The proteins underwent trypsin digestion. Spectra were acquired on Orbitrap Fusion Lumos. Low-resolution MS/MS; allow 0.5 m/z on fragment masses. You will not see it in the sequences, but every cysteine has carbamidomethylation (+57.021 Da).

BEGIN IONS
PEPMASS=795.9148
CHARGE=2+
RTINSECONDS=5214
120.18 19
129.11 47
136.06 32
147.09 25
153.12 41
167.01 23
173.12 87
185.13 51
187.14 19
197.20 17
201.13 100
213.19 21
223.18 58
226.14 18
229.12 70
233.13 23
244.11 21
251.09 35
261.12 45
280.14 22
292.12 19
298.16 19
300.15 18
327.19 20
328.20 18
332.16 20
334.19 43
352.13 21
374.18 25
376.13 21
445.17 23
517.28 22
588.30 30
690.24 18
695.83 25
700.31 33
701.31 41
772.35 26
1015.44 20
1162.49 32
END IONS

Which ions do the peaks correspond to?
F immonium: 120.18
y1-H2O: 129.11
y1: 147.09
a2: 173.12
b2: 201.13
y2-NH3: 244.11
y2: 261.12
b3-H2O: 280.14
b3: 298.16
y3: 374.18
y4: 517.28
y5: 588.30
b6: 690.24
y12++: 695.83
y6: 701.31
y7: 772.35
y9: 1015.44
y10: 1162.49

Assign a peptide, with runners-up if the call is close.
1. TVPMFNEALAE(me)LNK - strong, 90%

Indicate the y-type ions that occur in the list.
y1, y2, y3, y4, y5, y6, y7, y9, y10 and y12.